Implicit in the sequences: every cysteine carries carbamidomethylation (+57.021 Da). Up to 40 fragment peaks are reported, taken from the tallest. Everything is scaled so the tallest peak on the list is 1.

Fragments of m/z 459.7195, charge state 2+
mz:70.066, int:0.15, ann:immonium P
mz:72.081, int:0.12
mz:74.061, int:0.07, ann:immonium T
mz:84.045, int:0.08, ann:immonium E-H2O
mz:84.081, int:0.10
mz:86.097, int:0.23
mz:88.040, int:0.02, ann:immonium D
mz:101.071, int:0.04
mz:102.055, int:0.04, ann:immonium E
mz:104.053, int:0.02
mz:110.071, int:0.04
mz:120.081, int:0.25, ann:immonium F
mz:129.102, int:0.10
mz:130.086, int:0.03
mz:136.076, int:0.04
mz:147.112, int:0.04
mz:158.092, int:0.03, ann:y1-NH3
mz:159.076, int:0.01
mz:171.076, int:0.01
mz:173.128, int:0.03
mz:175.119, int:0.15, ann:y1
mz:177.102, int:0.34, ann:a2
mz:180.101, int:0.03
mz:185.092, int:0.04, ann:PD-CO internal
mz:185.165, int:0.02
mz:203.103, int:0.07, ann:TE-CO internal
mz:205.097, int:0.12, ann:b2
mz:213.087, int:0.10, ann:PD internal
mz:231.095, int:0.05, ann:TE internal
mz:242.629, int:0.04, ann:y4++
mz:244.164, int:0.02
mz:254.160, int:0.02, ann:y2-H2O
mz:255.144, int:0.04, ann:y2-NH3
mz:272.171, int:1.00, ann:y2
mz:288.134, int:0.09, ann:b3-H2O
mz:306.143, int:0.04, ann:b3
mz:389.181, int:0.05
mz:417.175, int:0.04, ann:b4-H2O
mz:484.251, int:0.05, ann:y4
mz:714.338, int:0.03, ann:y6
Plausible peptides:
1. GFTEPDPR (99%)
Modifications: none; Formula: C40H59N11O14; Calculated monoisotopic mass: 917.4243 Da; Mass error: +0.2 ppm; Explained intensity: 75%

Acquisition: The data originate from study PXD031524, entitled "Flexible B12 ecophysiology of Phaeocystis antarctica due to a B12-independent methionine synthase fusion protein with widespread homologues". Taxonomy: Phaeocystis antarctica. The protein sample was treated with trypsin for digestion. The spectra were recorded on Q Exactive.